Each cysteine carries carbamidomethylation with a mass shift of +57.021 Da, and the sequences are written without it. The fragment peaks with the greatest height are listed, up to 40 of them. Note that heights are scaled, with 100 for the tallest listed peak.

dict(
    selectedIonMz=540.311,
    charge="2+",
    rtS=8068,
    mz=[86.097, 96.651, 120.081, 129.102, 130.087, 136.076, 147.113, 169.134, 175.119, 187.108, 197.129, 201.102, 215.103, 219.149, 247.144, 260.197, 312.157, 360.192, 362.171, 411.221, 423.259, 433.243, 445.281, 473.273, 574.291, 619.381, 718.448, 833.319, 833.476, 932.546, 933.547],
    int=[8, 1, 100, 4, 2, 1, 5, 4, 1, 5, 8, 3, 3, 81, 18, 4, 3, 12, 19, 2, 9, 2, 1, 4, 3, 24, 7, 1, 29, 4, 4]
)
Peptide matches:
  FVDVPVYLK | 99%
Intensity explained: 96%
Bond coverage: 7 of 8
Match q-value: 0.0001
Order not fixed by the main ion series: P5-V6
Peaks accounted for:
86.097 imm. L/I
120.081 imm. F
129.102 y(1)-18
130.087 y(1)-17
136.076 imm. Y
147.113 y(1)
169.134 int(VP-28)
187.108 int(VD-28)
197.129 int(VP)
215.103 int(VD)
219.149 a(2)
247.144 b(2)
260.197 y(2)
312.157 int(DVP)
360.192 int(PVY)
362.171 b(3)
411.221 int(VDVP)
423.259 y(3)
473.273 int(PVYL)
619.381 y(5)
718.448 y(6)
833.476 y(7)
932.546 y(8)
933.547 y(8) isotope

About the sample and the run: Sample details: organism: Thalassiosira pseudonana; strain: CCMP1335; material: whole cells; treatment: zinc added (no cobalt); time: log phase; medium: EDTA-buffered trace metal seawater medium. The proteins underwent trypsin digestion. Run on Q Exactive.